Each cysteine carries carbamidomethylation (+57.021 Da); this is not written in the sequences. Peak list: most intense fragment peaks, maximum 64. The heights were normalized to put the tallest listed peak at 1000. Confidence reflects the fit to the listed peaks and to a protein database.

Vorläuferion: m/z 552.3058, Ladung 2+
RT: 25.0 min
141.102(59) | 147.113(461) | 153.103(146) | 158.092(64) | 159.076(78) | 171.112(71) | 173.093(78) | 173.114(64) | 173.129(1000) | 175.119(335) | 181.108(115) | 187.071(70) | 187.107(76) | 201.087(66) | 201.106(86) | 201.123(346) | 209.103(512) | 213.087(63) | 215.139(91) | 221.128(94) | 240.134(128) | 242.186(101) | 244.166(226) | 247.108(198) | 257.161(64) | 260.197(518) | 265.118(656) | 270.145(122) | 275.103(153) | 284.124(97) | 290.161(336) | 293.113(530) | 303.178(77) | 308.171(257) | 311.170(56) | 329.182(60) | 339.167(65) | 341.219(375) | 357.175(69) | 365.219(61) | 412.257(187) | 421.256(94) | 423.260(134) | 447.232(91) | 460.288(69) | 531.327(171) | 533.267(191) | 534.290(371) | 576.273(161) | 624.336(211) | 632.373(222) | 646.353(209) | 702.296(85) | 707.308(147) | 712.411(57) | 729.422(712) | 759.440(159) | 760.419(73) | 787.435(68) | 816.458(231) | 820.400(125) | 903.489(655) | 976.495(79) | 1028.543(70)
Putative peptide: SLSSPTASVVR
Assignment confidence: 99%
Mods: none | Chemical formula: C46H82N14O17 | Calculated monoisotopic mass: 1102.5982 Da | Mass error: -1.1 ppm | Cleavages seen: 7 of 10 | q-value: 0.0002 | Protein match: P-type Na(+) transporter (MMYC01_201917, A0A175WBZ4) | Position in protein: 134-144 | Organism: Madurella mycetomatis | Order not fixed by the main ion series: S1-L2, S8-V10
Assignments:
141.102(59) "unknown" | 147.113(461) "unknown" | 153.103(146) "unknown" | 158.092(64) "y1-NH3" | 159.076(78) "unknown" | 171.112(71) "unknown" | 173.093(78) "unknown" | 173.114(64) "unknown" | 173.129(1000) "a2" | 175.119(335) "y1" | 181.108(115) "unknown" | 187.071(70) "unknown" | 187.107(76) "unknown" | 201.087(66) "unknown" | 201.106(86) "unknown" | 201.123(346) "b2" | 209.103(512) "unknown" | 213.087(63) "unknown" | 215.139(91) "unknown" | 221.128(94) "unknown" | 240.134(128) "unknown" | 242.186(101) "unknown" | 244.166(226) "unknown" | 247.108(198) "unknown" | 257.161(64) "y2-NH3" | 260.197(518) "unknown" | 265.118(656) "unknown" | 270.145(122) "b3-H2O" | 275.103(153) "unknown" | 284.124(97) "unknown" | 290.161(336) "unknown" | 293.113(530) "unknown" | 303.178(77) "unknown" | 308.171(257) "unknown" | 311.170(56) "unknown" | 329.182(60) "unknown" | 339.167(65) "unknown" | 341.219(375) "unknown" | 357.175(69) "b4-H2O" | 365.219(61) "y7²⁺" | 412.257(187) "unknown" | 421.256(94) "unknown" | 423.260(134) "unknown" | 447.232(91) "unknown" | 460.288(69) "y4" | 531.327(171) "y5" | 533.267(191) "unknown" | 534.290(371) "unknown" | 576.273(161) "unknown" | 624.336(211) "unknown" | 632.373(222) "y6" | 646.353(209) "unknown" | 702.296(85) "unknown" | 707.308(147) "unknown" | 712.411(57) "unknown" | 729.422(712) "y7" | 759.440(159) "unknown" | 760.419(73) "unknown" | 787.435(68) "unknown" | 816.458(231) "y8" | 820.400(125) "unknown" | 903.489(655) "y9" | 976.495(79) "unknown" | 1028.543(70) "unknown"

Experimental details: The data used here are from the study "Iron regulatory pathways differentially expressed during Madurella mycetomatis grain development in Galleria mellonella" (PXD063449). The origin of the sample is Madurella mycetomatis. Experimental condition: strain: MM55; material: mycelia; treatment: iron limitation; time: 7 days; medium: iron-deplete yeast nitrogen base with glucose and glutamine, pH 6.5; extract: SDS lysate, FASP tryptic digest. Digestion protease: trypsin. Setup: Q Exactive, HCD.